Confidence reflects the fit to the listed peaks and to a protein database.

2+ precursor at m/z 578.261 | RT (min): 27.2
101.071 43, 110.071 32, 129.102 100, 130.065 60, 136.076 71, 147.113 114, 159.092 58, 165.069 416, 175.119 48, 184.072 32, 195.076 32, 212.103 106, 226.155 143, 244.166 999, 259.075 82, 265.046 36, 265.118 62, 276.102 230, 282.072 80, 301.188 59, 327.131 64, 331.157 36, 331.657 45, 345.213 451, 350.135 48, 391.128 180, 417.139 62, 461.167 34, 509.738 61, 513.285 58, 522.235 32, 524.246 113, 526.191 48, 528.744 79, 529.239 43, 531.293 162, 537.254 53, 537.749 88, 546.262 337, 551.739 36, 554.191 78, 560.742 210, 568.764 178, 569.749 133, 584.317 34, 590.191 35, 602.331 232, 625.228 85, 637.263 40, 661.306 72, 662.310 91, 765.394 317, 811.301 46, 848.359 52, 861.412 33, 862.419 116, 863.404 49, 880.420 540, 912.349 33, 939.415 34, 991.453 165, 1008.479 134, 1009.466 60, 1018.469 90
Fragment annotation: 244.166 -> y2, 880.420 -> y7, 345.213 -> y3, 546.262 -> precursor-CH4SO^2, 765.394 -> y6, 602.331 -> y5, 276.102 -> b2, 391.128 -> b3, 991.453 -> y8-NH3, 531.293 -> y4, 226.155 -> y2-H2O, 1008.479 -> y8, 569.749 -> precursor-NH3^2, 147.113 -> y1, 212.103 -> b2-CH4SO, 129.102 -> y1-H2O, 625.228 -> b5, 259.075 -> b2-NH3, 554.191 -> b4, 136.076 -> immonium Y, 327.131 -> b3-CH4SO, 1009.466 -> y8 M+1, 159.092 -> immonium W, 513.285 -> y4-H2O, 848.359 -> b7-CH4SO, 526.191 -> a4, 350.135 -> int. DYA, 811.301 -> b6, 101.071 -> immonium Q, 584.317 -> y5-H2O, 912.349 -> b7, 522.235 -> int. YAWT
Proposed peptide: M(+15.99)QDYAWTPK - 0.99
Modified residues: oxidation on M1 | Formula: C52H74N12O16S | Monoisotopic mass: 1154.5066 Da | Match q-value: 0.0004 | Neutral mass: 1154.507 Da

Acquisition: Sample details: run type: standard; material: synthetic tryptic peptide pool. The measurements used Orbitrap Fusion ETD as the mass spectrometer and HCD for fragmentation. Material: synthetic peptides.